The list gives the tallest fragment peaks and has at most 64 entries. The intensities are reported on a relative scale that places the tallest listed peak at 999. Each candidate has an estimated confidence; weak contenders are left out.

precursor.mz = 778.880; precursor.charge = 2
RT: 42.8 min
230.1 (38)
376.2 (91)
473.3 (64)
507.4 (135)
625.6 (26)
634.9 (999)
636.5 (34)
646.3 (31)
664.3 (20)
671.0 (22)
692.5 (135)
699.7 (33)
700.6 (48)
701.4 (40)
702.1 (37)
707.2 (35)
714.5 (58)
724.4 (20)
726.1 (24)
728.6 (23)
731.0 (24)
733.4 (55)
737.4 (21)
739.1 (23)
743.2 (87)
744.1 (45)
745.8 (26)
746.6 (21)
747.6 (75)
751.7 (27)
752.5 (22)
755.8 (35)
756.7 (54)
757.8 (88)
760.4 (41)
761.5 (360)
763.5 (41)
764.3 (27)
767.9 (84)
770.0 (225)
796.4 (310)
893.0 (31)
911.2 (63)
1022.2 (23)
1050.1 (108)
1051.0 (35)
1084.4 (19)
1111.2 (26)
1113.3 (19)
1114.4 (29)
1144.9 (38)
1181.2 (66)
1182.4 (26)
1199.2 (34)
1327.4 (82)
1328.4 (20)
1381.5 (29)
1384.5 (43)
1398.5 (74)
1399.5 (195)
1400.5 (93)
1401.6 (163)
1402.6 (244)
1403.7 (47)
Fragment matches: y1 at 376.2 | y2 at 507.4 | y3 at 636.5 | y4 at 796.4 | y6^2 at 634.9 | y7^2 at 692.5 | b3 at 646.3 | b4 at 761.5 | b4-H2O at 743.2 | a4 at 733.4 | p-H2O^2 at 770.0 | b4-H2O M+1 at 744.1
Peptide: (ac)-MDK(tmt)DC(cam)EMK(tmt) (prob. 0.99)
Intensity explained: 49% | Backbone bonds with an ion: 7 of 7 | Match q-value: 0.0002 | Order not fixed by the main ion series: none

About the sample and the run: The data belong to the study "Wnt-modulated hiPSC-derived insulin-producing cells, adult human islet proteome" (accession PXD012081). Organism of origin: Homo sapiens. Sample details: run type: fraction series; material: hiPSC-derived pancreatic endocrine cells and adult pancreatic islets (mixed in TMT pool); extract: basic pH reversed-phase peptide fraction. Protease: trypsin. Tandem mass spectra were obtained on Orbitrap Fusion by means of CID fragmentation. Low-resolution MS/MS; allow 0.5 m/z on fragment masses.